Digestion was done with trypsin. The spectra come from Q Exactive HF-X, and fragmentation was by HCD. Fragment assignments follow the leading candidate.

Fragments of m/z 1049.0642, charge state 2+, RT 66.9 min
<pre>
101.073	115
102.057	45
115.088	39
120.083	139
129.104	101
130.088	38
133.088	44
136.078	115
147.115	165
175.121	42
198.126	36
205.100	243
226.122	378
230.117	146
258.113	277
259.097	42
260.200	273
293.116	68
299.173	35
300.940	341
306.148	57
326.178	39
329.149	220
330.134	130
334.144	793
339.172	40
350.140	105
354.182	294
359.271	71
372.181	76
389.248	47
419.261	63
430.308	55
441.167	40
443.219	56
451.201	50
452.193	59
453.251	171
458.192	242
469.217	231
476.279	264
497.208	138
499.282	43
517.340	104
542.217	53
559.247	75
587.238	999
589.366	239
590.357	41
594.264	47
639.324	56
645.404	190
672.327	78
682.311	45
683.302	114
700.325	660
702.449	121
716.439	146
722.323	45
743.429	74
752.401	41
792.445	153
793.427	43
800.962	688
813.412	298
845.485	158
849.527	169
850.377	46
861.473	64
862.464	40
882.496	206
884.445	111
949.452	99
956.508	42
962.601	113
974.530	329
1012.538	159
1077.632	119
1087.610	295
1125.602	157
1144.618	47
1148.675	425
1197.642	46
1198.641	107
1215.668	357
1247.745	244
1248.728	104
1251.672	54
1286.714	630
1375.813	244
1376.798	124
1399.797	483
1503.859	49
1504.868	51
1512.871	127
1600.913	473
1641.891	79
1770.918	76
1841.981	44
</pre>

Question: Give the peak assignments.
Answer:
  147.12 y1
  260.20 y2
  389.25 y3
  476.28 y4
  589.37 y5
  702.45 y6
  849.53 y7
  962.60 y8
  1077.63 y9
  1148.68 y10
  1247.75 y11
  1375.81 y12
  1503.86 y13
  1600.91 y14
  800.96 y14++
  882.50 y15++
  205.10 b2
  334.14 b3
  497.21 b4
  594.26 b5
  722.32 b6
  850.38 b7
  949.45 b8
  129.10 y1-H2O
  130.09 y1-NH3
  743.43 y13-H2O++
  792.45 y14-NH3++
  306.15 a3
  469.22 a4
  299.17 int QVA
  350.14 int GEY
  354.18 int PQQ
  453.25 int PQQV
  101.07 immonium Q
  102.06 immonium E
  120.08 immonium F
  136.08 immonium Y
  1504.87 y13 iso1

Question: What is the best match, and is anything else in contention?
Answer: FGEYPQQVADLFIISEIK (prob. 99%)

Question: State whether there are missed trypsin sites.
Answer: There are none.

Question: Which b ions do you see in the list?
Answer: b2, b3, b4, b5, b6, b7 and b8.

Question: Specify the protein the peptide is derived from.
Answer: Transcription-repair-coupling factor (mfd, A0A2X0SDE7, Brochothrix thermosphacta), residues 1072 to 1089.

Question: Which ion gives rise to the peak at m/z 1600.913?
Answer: Ion y14 is the peak at m/z 1600.913: the last 14 residues (PQQVADLFIISEIK), charge 1+.